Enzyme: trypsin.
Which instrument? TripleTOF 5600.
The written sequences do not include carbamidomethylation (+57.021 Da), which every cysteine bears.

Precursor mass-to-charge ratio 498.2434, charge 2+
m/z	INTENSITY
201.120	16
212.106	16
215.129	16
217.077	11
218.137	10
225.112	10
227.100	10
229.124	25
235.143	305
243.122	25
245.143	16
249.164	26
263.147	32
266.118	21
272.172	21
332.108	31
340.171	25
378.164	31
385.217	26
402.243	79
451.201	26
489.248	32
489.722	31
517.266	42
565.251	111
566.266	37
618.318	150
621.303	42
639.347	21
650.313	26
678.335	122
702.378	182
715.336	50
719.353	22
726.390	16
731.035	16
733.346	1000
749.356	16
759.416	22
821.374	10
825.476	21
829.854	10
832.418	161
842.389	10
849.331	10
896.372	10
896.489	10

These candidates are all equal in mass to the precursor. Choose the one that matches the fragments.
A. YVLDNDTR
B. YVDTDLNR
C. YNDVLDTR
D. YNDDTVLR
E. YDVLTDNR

B, peptide YVDTDLNR.

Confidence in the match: 99%
What each peak is: a2 at 235.143 | int DTD at 332.108 | b3 at 378.164 | y3-NH3 at 385.217 | y3 at 402.243 | prec-NH3++ at 489.722 | y4 at 517.266 | y5 at 618.318 | y6-H2O at 715.336 | y6 at 733.346 | b7 at 821.374 | y7 at 832.418